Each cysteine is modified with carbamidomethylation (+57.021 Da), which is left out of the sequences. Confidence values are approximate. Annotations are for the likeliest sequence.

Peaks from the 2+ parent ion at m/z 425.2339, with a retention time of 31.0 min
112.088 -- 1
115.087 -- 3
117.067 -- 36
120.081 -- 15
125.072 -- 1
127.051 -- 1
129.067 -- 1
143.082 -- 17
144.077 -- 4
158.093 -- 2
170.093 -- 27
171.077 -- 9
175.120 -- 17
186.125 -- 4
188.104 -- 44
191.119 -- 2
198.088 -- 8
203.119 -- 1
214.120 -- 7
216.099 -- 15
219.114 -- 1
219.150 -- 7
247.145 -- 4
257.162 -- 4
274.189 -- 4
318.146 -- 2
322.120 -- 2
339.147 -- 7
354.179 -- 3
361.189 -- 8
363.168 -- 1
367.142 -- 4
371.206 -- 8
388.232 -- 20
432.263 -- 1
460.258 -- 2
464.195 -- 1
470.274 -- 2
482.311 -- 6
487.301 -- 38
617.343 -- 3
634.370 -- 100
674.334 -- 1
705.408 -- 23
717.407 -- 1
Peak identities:
112.088,Imm-R-NH3
117.067,a1
120.081,Imm-F
158.093,y1-NH3
175.120,y1
186.125,VN-CO internal
188.104,a2
191.119,AF-CO internal
198.088,b2-H2O
214.120,VN internal
216.099,b2
219.114,AF internal
219.150,FV-CO internal
247.145,FV internal
257.162,y2-NH3
274.189,y2
361.189,FVN internal
363.168,b3
371.206,y3-NH3
388.232,y3
460.258,FVNV internal
470.274,y4-NH3
487.301,y4
617.343,y5-NH3
634.370,y5
705.408,y6
Sequence: [Carbamyl]-TAFVNVR (almost certain, 99%)
PTMs: carbamylation on the N-terminus
Elemental formula: C37H60N12O11
Monoisotopic mass: 848.4505 Da
Precursor mass error: +3.3 ppm
Bond coverage: 6 of 6
Measured neutral mass: 848.453 Da

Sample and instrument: The material is from Homo sapiens. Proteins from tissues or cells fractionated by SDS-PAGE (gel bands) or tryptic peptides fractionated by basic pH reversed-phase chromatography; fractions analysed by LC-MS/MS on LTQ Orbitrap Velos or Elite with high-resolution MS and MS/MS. Experimental condition: clinical group: histologically normal; time: adult; material: heart; extract: basic reversed-phase peptide fractionation; method: basic reversed-phase fractionation, LTQ Orbitrap Velos; fraction: 15. The digesting enzyme was trypsin. Ion dissociation was performed by HCD.